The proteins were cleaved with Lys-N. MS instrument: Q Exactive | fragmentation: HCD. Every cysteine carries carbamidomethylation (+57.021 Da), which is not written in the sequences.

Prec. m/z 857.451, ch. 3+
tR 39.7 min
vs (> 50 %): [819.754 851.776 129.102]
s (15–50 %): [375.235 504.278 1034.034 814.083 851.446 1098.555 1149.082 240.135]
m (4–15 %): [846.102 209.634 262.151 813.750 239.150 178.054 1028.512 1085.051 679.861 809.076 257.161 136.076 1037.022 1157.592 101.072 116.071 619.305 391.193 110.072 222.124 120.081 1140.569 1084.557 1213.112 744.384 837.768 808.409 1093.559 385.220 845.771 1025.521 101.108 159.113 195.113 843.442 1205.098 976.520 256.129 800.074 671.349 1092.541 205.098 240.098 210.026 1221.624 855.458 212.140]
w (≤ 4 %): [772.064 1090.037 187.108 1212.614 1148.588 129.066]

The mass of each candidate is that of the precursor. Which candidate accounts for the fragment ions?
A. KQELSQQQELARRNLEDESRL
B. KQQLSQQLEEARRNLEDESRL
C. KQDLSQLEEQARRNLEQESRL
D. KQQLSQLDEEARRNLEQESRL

Selected: B, KQQLSQQLEEARRNLEDESRL.

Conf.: firm, 99%
What each peak is: 375.235 [y_3] | 504.278 [y_4] | 619.305 [y_5] | 679.861 [y_11^2] | 744.384 [y_12^2] | 1037.022 [y_17^2] | 1093.559 [y_18^2] | 1157.592 [y_19^2] | 772.064 [y_19^3] | 1221.624 [y_20^2] | 257.161 [b_2] | 385.220 [b_3] | 1212.614 [b_10] | 855.458 [b_14^2] | 976.520 [b_16^2] | 1034.034 [b_17^2] | 1098.555 [b_18^2] | 671.349 [y_11-17^2] | 1028.512 [y_17-17^2] | 1084.557 [y_18-18^2] | 1085.051 [y_18-17^2] | 1148.588 [y_19-18^2] | 1149.082 [y_19-17^2] | 1213.112 [y_20-17^2] | 239.150 [b_2-18] | 240.135 [b_2-17] | 1025.521 [b_17-17^2] | 1090.037 [b_18-17^2] | 101.108 [a_1] | 851.446 [precursor-18^3] | 851.776 [precursor-17^3] | 101.072 [imm. Q]